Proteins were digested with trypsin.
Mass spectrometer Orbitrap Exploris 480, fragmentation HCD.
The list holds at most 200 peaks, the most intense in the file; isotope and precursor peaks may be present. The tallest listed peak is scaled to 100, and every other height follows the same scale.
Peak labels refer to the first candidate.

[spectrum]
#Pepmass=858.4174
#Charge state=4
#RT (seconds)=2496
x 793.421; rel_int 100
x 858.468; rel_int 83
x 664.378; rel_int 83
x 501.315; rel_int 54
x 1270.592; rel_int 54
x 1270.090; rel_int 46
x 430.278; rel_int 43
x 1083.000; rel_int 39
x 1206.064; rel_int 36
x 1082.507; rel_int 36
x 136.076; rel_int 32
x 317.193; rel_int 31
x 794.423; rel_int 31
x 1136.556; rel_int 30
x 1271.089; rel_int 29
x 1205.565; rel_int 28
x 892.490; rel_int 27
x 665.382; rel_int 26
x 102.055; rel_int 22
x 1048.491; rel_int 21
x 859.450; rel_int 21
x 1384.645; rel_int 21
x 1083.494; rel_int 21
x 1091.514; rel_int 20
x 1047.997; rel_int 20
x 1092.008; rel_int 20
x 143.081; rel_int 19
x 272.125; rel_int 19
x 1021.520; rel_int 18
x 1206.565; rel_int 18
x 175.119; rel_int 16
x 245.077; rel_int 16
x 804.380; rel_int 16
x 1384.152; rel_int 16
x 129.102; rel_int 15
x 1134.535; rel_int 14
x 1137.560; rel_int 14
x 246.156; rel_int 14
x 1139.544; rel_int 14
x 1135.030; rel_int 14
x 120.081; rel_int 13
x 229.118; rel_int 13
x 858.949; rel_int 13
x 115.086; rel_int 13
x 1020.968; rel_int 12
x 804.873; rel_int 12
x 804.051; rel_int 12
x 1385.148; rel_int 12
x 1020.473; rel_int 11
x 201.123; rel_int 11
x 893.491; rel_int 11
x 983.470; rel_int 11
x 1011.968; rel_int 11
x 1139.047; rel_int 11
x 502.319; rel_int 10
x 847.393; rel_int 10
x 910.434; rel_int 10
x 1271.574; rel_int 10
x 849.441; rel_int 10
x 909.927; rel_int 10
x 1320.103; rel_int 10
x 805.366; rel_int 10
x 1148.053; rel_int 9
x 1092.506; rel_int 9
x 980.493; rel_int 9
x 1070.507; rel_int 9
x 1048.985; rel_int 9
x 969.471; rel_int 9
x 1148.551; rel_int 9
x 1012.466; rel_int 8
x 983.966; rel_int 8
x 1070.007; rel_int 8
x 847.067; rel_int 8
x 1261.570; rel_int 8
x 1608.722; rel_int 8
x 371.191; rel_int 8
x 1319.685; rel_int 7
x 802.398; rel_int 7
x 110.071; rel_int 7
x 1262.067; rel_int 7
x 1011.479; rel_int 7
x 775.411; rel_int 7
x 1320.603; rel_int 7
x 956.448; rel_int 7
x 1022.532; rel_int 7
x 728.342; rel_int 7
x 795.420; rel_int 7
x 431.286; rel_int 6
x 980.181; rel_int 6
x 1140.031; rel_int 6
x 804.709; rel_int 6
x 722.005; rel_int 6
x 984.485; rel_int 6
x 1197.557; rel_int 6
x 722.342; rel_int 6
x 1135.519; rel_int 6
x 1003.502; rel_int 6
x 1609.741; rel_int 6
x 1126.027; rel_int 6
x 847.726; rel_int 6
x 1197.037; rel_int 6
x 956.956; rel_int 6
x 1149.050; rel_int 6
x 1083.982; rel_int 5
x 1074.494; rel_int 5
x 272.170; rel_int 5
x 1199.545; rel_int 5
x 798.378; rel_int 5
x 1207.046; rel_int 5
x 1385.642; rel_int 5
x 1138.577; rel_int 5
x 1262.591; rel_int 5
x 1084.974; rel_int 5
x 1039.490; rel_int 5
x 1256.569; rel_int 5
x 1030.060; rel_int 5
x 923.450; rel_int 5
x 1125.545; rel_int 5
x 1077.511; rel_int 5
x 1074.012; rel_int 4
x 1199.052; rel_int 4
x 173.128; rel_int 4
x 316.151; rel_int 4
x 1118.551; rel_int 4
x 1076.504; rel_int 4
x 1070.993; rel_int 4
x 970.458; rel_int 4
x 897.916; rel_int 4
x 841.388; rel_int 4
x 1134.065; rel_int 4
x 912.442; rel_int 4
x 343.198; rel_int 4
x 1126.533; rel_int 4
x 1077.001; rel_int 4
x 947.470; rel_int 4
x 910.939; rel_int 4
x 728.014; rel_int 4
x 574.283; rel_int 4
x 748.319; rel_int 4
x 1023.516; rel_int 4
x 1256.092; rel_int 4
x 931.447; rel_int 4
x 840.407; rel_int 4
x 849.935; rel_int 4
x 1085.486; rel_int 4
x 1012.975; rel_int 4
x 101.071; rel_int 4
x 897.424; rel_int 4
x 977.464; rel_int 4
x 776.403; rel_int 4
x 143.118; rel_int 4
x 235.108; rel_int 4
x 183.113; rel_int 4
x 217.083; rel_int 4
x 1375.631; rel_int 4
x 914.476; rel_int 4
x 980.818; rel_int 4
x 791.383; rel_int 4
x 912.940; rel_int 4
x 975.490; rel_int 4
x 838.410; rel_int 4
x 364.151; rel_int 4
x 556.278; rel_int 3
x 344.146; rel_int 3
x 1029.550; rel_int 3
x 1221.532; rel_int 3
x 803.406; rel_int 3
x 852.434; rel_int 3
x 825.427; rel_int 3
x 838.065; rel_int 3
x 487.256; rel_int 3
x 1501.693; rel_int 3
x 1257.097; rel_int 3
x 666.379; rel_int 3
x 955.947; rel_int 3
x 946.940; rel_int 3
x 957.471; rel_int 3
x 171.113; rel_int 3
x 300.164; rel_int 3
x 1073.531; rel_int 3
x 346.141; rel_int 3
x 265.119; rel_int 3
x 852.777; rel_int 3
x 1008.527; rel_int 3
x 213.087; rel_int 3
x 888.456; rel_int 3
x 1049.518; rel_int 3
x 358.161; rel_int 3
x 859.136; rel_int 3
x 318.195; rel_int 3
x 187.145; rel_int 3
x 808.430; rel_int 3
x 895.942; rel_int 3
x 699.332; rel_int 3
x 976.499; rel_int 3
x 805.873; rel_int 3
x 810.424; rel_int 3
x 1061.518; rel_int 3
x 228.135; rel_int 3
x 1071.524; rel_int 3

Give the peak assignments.
y7 (793.421), y6 (664.378), y5 (501.315), b22^2+i (1270.592), b22^2 (1270.090), y4 (430.278), b19-H2O^2+i (1083.000), b21^2+i (1206.064), b19-H2O^2 (1082.507), immonium Y (136.076), y3 (317.193), y7+i (794.423), y10 (1136.556), b22^2+2i (1271.089), b21^2 (1205.565), y8 (892.490), y6+i (665.382), immonium E (102.055), b18^2+i (1048.491), b24^2+i (1384.645), b19-H2O^2+2i (1083.494), b19^2 (1091.514), b18^2 (1047.997), b19^2+i (1092.008), b2 (143.081), b3 (272.125), y9 (1021.520), b21^2+2i (1206.565), y1 (175.119), internal-DE (245.077), b21^3+i (804.380), b24^2 (1384.152), y10+i (1137.560), y2 (246.156), b20-H2O^2+i (1139.544), immonium F (120.081), internal-EV (229.118), a2 (115.086), b21^3 (804.051), b24^2+2i (1385.148), internal-SI (201.123), y8+i (893.491), b17^2 (983.470), b20-H2O^2 (1139.047), y5+i (502.319), b16^2+i (910.434), b16^2 (909.927), b20^2 (1148.053), b19^2+2i (1092.506), b18^2+2i (1048.985), b20^2+i (1148.551), b17^2+i (983.966), b22^3 (847.067), b22-NH3^2 (1261.570), b14 (1608.722), b4 (371.191), immonium H (110.071), b22-NH3^2+i (1262.067), y7-H2O (775.411), y9+i (1022.532), b19^3+i (728.342), y7+2i (795.420), b21^3+2i (804.709), y9-H2O (1003.502), b21-NH3^2 (1197.037), b20^2+2i (1149.050), y14-NH3^2 (798.378), b24^2+3i (1385.642), b18-NH3^2 (1039.490), internal-SI-CO (173.128), internal-SID (316.151), y10-H2O (1118.551), a4 (343.198), b16^2+2i (910.939), b19^3 (728.014), internal-PLFES (574.283), b13^2 (748.319), immonium Q (101.071), b25^3 (977.464), y7-NH3 (776.403), internal-YA (235.108), internal-SI-H2O (183.113), internal-ES (217.083), b24-NH3^2 (1375.631), internal-FES (364.151), internal-DEV (344.146), b11 (1221.532), internal-PLFE (487.256), y6+2i (666.379), y3-NH3 (300.164), internal-FES-H2O (346.141), internal-IDE (358.161), y3+i (318.195), internal-VQ (228.135)

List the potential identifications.
AAEVQNNQDNHHHLPLFESIDEVEYAIAAR
Match confidence: 0.99